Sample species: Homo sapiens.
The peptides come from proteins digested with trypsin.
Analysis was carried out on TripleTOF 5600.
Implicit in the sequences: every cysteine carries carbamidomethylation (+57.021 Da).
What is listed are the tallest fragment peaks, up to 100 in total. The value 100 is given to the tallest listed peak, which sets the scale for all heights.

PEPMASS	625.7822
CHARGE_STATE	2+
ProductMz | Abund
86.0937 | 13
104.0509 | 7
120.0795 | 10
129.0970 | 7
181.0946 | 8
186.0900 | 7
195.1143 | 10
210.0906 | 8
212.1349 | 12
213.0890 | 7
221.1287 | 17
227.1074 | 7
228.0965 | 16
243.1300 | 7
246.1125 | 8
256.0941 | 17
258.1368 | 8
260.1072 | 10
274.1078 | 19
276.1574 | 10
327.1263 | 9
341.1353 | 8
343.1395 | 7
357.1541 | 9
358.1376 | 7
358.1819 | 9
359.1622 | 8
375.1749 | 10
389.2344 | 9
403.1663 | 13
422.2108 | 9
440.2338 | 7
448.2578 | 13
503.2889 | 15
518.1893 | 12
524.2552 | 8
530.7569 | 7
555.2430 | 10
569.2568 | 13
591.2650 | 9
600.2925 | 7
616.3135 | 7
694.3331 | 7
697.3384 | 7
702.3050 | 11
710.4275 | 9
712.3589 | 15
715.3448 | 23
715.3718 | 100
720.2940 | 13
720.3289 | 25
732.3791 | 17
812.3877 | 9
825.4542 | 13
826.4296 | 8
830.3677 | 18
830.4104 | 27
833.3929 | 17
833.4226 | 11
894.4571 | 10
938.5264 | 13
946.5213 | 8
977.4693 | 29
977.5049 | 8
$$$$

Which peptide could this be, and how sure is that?
DGTFDPDNLEK - almost certain

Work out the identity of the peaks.
imm F (120.0795), a(3) (246.1125), b(3)-H2O (256.0941), b(3) (274.1078), y(2) (276.1574), y(6) 2+ (358.1819), y(3) (389.2344), b(4)-H2O (403.1663), y(4) (503.2889), b(5)-H2O (518.1893), y(9)-H2O 2+ (530.7569), y(5)-H2O (600.2925), y(6) (715.3718), y(7)-H2O (812.3877), y(7) (830.4104), y(8) (977.4693)